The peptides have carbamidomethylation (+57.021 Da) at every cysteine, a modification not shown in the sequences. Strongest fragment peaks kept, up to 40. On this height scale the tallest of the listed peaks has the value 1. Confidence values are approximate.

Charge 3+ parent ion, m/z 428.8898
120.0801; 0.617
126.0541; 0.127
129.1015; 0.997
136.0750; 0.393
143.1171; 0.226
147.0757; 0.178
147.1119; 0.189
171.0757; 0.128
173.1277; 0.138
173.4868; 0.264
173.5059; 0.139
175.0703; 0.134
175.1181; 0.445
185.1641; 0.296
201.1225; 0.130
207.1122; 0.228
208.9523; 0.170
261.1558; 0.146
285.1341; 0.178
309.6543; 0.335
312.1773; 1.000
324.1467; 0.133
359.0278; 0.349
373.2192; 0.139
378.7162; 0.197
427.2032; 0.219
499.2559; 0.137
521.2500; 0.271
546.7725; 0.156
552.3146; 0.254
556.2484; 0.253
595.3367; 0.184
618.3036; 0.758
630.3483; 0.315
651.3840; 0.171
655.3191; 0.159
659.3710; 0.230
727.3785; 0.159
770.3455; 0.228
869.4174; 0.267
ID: SSLKVDVEDHR (0.99)
Formula: C53H89N17O20 | Theoretical neutral mass: 1283.6470 Da | Error: +0.5 ppm | Bond coverage: 9 of 10 | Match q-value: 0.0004
Assignments: 147.08: a2, 175.07: b2, 175.12: y1, 312.18: y2, 427.20: y3, 499.26: y8++, 546.77: b10-H2O++, 556.25: y4, 630.35: b6, 655.32: y5, 770.35: y6, 869.42: y7

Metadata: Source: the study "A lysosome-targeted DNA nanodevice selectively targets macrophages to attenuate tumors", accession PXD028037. Origin (species): Mus musculus. Cells lysed in 4% sodium deoxycholate, reduced with DTT, alkylated with iodoacetamide, trypsin digested overnight, SDC removed by TFA precipitation, desalted on Oasis HLB µElution plate; LC-MS/MS on Orbitrap Fusion Lumos. Protease for the digest: trypsin. These are HCD spectra acquired on Orbitrap Fusion Lumos.